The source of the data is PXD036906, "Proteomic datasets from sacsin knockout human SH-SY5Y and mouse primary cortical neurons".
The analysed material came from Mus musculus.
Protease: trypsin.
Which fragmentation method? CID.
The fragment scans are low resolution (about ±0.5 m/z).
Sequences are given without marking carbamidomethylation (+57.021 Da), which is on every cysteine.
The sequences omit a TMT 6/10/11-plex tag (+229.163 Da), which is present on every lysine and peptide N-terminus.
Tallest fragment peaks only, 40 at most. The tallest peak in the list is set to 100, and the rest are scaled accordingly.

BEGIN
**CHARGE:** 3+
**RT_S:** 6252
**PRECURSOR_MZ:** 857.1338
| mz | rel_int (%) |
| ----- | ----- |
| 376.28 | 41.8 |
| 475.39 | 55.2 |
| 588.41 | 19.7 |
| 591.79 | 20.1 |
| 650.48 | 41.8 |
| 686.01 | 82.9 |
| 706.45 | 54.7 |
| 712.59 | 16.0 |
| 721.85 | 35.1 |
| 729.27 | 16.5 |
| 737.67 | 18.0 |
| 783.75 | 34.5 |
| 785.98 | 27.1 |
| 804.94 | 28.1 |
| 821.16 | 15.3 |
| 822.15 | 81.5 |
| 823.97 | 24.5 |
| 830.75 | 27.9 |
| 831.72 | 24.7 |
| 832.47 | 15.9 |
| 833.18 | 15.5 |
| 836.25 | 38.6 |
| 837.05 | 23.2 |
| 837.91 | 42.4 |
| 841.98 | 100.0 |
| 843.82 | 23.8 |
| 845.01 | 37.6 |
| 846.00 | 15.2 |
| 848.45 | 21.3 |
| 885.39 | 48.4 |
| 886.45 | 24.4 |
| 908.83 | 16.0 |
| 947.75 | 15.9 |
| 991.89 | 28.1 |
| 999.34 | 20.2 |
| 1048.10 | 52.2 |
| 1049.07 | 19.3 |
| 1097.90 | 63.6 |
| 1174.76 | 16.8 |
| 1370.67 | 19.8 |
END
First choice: SAQGGVNIEDVAAENPEAIVK (90%)
Elemental formula: C105[13C]8H187N27[15N]2O38
Theoretical neutral mass: 2568.3801 Da
Error: -0.2 ppm
Explained intensity: 40%
Cleavages seen: 10 of 20
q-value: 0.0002
Source protein: Succinate--CoA ligase [ADP-forming] subunit beta, mitochondrial (Sucla2, Q9Z2I9)
Location: 185-205
Protein's organism: Mus musculus
Measured neutral mass: 2568.380 Da
Residues whose order the peaks leave open: S1-G4, G5-V6, N7-V11, P16-A18
Labelled peaks:
376.28	y1
475.39	y2
588.41	y3
885.39	y6
999.34	y17 2+
729.27	b6
650.48	b11 2+
1370.67	b12
721.85	b13 2+
785.98	b14 2+
991.89	b18 2+
1048.10	b19 2+
1097.90	b20 2+
591.79	b10-H2O 2+
712.59	b13-H2O 2+ or b6-NH3
886.45	y6 13C